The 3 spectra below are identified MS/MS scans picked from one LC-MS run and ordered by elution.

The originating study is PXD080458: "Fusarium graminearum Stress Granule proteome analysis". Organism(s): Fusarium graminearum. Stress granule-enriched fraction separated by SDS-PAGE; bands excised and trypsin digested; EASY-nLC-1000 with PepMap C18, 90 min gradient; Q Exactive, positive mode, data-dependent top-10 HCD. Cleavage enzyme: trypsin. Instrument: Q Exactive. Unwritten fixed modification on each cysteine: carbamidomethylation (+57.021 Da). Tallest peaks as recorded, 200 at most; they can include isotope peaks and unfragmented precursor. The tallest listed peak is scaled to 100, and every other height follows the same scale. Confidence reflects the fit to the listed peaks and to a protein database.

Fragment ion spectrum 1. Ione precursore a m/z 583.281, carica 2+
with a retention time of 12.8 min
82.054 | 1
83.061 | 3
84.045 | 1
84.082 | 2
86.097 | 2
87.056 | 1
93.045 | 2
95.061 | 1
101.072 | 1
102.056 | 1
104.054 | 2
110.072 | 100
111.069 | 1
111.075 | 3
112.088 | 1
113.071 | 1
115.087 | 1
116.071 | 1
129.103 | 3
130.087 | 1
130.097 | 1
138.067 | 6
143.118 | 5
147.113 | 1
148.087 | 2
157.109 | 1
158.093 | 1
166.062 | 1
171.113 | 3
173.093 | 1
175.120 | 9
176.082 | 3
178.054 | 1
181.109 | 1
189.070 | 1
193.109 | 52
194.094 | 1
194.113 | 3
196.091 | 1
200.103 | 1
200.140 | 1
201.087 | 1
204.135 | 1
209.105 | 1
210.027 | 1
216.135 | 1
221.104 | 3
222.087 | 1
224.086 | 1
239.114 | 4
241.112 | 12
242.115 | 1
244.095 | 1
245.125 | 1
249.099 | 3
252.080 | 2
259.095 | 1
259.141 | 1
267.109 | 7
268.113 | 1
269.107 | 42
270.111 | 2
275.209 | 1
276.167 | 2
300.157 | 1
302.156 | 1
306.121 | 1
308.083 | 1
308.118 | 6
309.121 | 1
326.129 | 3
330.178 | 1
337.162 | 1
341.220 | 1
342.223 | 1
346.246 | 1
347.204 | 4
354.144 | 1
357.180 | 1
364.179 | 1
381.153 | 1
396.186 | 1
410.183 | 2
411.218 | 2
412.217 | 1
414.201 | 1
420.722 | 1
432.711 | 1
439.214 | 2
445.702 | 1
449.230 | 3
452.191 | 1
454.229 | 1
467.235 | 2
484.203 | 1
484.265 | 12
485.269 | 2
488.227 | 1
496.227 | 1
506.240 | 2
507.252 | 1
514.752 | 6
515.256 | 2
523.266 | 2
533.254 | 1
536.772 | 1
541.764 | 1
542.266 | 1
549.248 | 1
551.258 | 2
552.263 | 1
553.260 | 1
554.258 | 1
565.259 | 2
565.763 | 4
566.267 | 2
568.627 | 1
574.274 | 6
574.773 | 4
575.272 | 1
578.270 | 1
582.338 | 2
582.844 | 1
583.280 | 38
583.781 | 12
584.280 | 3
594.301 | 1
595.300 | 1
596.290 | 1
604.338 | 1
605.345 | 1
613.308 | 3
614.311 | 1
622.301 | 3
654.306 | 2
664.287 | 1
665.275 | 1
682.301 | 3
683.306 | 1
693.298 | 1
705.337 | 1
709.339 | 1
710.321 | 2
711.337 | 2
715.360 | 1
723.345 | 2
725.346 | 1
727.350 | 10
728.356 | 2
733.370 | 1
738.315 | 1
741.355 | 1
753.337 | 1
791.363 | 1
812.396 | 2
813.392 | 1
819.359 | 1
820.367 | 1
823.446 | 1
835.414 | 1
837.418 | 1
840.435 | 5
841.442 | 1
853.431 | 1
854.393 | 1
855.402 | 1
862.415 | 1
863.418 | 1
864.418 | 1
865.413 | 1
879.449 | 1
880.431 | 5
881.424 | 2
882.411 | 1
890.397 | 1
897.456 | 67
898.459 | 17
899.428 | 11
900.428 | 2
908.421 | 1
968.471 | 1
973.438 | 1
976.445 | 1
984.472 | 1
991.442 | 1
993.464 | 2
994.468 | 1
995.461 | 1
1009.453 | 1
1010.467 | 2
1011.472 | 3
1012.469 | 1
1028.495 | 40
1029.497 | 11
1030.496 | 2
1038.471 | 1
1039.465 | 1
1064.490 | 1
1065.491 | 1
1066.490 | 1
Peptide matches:
1. HMGLNEHATR (99%)
Modified residues: none | Elemental formula: C47H76N18O15S | Monoisotopic mass: 1164.5458 Da | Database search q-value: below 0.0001 | Source protein: Isocitrate dehydrogenase [NAD] subunit 2, mitochondrial (FUG_LOCUS187906, A0A2H3FRB4) | Species: Gibberella zeae | Residues the ladder does not order: none
Assignments:
- Imm-E-18, 84.045
- Imm-L/I, 86.097
- Imm-N, 87.056
- Imm-E, 102.056
- Imm-M, 104.054
- Imm-H, 110.072
- Imm-H 13C, 111.075
- Imm-R-17, 112.088
- internal-GL-28, 143.118
- y1-18, 157.109
- y1-17, 158.093
- internal-GL, 171.113
- internal-AT, 173.093
- y1, 175.120
- internal-HA-28, 181.109
- internal-MG, 189.070
- internal-HA, 209.105
- internal-EH-28, 239.114
- a2, 241.112
- a2 13C, 242.115
- internal-NE, 244.095
- internal-EH-18, 249.099
- y2-17, 259.141
- internal-EH, 267.109
- internal-EH 13C, 268.113
- b2, 269.107
- b2 13C, 270.111
- y2, 276.167
- internal-MGL, 302.156
- b3-18, 308.118
- b3-18 13C, 309.121
- b3, 326.129
- y3-17, 330.178
- y3, 347.204
- internal-LNE, 357.180
- y6^2, 364.179
- internal-NEH, 381.153
- b7^2, 410.183
- a4, 411.218
- internal-GLNE, 414.201
- y7^2, 420.722
- b4, 439.214
- b8^2, 445.702
- y8^2, 449.230
- internal-NEHA, 452.191
- y4-17, 467.235
- y4, 484.265
- y4 13C, 485.269
- b9^2, 496.227
- y9-17^2, 506.240
- y9^2, 514.752
- y9^2 13C, 515.256
- b5, 553.260
- p-18^2, 574.274
- p-18^2 13C, 574.773
- p-18^2 13C2, 575.272
- p^2, 583.280
- p^2 13C, 583.781
- p^2 13C2, 584.280
- y5-18, 595.300
- y5, 613.308
- y5 13C, 614.311
- a6, 654.306
- b6-18, 664.287
- b6-17, 665.275
- b6, 682.301
- b6 13C, 683.306
- y6-18, 709.339
- y6-17, 710.321
- y6, 727.350
- y6 13C, 728.356
- a7, 791.363
- b7, 819.359
- b7 13C, 820.367
- y7, 840.435
- y7 13C, 841.442
- y8-18, 879.449
- y8-17, 880.431
- b8, 890.397
- y8, 897.456
- y8 13C, 898.459
- b9-18, 973.438
- b9, 991.442
- y9-17, 1011.472
- y9-17 13C, 1012.469
- y9, 1028.495
- y9 13C, 1029.497
- y9 13C2, 1030.496

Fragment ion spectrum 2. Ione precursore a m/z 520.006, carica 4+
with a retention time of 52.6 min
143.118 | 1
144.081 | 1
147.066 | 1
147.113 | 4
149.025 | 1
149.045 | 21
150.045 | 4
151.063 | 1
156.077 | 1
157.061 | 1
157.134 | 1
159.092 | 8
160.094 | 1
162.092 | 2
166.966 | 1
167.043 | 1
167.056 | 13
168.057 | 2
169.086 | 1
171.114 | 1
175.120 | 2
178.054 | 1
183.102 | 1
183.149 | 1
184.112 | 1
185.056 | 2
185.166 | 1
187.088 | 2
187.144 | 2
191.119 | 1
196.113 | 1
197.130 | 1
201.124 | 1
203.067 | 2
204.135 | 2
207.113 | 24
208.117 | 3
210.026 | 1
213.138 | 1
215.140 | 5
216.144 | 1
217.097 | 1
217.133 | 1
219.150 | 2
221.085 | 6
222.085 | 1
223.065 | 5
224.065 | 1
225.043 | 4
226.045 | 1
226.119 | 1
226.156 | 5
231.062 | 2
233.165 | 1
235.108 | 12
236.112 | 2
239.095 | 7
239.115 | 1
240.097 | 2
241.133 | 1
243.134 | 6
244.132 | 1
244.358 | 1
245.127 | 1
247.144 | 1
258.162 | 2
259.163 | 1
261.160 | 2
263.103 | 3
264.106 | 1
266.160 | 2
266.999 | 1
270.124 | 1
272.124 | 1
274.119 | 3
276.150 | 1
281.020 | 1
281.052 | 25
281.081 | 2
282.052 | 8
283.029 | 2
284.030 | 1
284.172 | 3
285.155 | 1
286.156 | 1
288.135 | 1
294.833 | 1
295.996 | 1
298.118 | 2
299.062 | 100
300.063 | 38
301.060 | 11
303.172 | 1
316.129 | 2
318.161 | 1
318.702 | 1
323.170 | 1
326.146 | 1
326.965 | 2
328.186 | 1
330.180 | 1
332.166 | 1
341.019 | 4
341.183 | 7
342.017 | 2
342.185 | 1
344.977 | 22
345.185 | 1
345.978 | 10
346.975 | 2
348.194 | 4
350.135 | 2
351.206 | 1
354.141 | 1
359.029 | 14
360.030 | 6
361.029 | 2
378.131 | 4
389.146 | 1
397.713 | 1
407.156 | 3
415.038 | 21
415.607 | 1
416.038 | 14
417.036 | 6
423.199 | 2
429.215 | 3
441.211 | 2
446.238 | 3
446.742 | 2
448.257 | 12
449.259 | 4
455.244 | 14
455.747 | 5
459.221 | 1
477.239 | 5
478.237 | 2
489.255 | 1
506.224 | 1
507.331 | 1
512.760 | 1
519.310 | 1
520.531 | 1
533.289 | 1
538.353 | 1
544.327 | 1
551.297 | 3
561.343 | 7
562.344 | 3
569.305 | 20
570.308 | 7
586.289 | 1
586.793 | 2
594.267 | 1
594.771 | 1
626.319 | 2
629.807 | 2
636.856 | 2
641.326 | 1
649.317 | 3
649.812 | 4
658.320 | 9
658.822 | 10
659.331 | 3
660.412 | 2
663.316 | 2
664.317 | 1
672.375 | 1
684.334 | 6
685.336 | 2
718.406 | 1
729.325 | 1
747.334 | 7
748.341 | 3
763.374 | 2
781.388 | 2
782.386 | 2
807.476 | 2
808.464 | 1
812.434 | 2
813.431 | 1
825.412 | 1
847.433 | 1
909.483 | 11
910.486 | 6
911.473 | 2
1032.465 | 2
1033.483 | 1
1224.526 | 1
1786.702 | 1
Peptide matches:
1. SFIEWVGSFDPKDPSTHK (99%)
Modified residues: none | Elemental formula: C96H137N23O29 | Monoisotopic mass: 2075.9953 Da | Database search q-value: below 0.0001 | Source protein: Rab GDP dissociation inhibitor (FUG_LOCUS356141, A0A2H3FGT7) | Species: Gibberella zeae | Residues the ladder does not order: S1-F2, P14-T16
Assignments:
- y1, 147.113
- Imm-W, 159.092
- Imm-W 13C, 160.094
- a2, 207.113
- a2 13C, 208.117
- b2-18, 217.097
- internal-VGS-18, 226.119
- b2, 235.108
- b2 13C, 236.112
- internal-VGS, 244.132
- y2-18, 266.160
- y5-18^2, 276.150
- y2, 284.172
- y5^2, 285.155
- internal-STH, 326.146
- b3-18, 330.180
- internal-DPK, 341.183
- internal-DPK 13C, 342.185
- b3, 348.194
- internal-SFD, 350.135
- y7-18^2, 397.713
- internal-GSFD, 407.156
- internal-PSTH, 423.199
- internal-IEW, 429.215
- y8-18^2, 446.238
- y8-18^2 13C, 446.742
- y8^2, 455.244
- y8^2 13C, 455.747
- b4-18, 459.221
- b4, 477.239
- y9^2, 512.760
- y5-18, 551.297
- y5, 569.305
- y5 13C, 570.308
- y10^2, 586.289
- y10^2 13C, 586.793
- internal-PKDPST, 626.319
- y11^2, 629.807
- y12-18^2, 649.317
- y12-17^2, 649.812
- y12^2, 658.320
- y12^2 13C, 658.822
- b5, 663.316
- b5 13C, 664.317
- y6, 684.334
- y6 13C, 685.336
- y7, 812.434
- y7 13C, 813.431
- y8, 909.483
- y8 13C, 910.486
Further peaks fit a co-eluting peptide: DDFVIPFGK, charge 2, m/z 519.27; its peaks: y2 204.135, b2 231.062, y3 351.206, b3 378.131, y4 448.257, y5 561.343, y6 660.412, y7 807.476

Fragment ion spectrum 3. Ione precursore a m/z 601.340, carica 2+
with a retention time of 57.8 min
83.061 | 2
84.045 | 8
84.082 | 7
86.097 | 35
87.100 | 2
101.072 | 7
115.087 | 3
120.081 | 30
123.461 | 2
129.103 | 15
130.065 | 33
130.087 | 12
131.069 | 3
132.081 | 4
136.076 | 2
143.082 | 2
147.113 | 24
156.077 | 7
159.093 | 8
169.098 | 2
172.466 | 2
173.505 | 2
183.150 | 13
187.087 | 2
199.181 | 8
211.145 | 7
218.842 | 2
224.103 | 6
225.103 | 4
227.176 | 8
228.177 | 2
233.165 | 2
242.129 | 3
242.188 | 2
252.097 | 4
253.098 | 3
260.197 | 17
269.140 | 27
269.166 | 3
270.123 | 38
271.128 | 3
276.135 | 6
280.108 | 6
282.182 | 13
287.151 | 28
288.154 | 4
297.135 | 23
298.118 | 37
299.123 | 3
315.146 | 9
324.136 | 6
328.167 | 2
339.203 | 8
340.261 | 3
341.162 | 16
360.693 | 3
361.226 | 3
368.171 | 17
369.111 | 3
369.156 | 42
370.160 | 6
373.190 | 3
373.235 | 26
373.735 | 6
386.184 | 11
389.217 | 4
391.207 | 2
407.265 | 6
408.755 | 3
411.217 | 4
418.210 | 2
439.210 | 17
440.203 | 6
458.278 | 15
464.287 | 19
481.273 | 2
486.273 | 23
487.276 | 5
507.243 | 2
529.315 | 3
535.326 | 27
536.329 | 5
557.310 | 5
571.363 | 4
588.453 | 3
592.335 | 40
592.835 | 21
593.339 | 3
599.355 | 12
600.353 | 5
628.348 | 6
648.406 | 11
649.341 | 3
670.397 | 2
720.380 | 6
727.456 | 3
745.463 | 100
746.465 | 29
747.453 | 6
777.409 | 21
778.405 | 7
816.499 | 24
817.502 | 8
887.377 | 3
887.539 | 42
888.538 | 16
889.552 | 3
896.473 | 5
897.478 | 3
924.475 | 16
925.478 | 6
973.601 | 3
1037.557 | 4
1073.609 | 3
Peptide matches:
1. QWAAPLAGFIK (99%)
Modified residues: none | Elemental formula: C59H88N14O13 | Monoisotopic mass: 1200.6655 Da | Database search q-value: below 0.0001 | Residues the ladder does not order: none
Assignments:
- Imm-Q-17, 84.045
- Imm-K-17, 84.082
- Imm-L/I, 86.097
- Imm-L/I 13C, 87.100
- a1, 101.072
- internal-AA-28, 115.087
- Imm-F, 120.081
- y1-18, 129.103
- y1-17, 130.087
- internal-AA, 143.082
- y1, 147.113
- Imm-W, 159.093
- internal-AP, 169.098
- internal-PL-28, 183.150
- internal-PL, 211.145
- y2-18, 242.188
- y2, 260.197
- internal-AGF, 276.135
- internal-APL, 282.182
- a2, 287.151
- a2 13C, 288.154
- b2-18, 297.135
- b2-17, 298.118
- b2-17 13C, 299.123
- b2, 315.146
- internal-PLAG, 339.203
- b3-18, 368.171
- b3-17, 369.156
- b3-17 13C, 370.160
- y7^2, 373.235
- y7^2 13C, 373.735
- b3, 386.184
- internal-LAGF, 389.217
- y3, 407.265
- y8^2, 408.755
- b4-18, 439.210
- y4, 464.287
- internal-PLAGF, 486.273
- internal-PLAGF 13C, 487.276
- y5, 535.326
- y5 13C, 536.329
- p-18^2, 592.335
- p-18^2 13C, 592.835
- p-18^2 13C2, 593.339
- internal-PLAGFI, 599.355
- internal-PLAGFI 13C, 600.353
- y6, 648.406
- b6-18, 649.341
- b7-18, 720.380
- y7, 745.463
- y7 13C, 746.465
- b8-18, 777.409
- y8, 816.499
- y8 13C, 817.502
- y9, 887.539
- y9 13C, 888.538
- b9-18, 924.475
- b9-18 13C, 925.478
- b10-18, 1037.557
- y10, 1073.609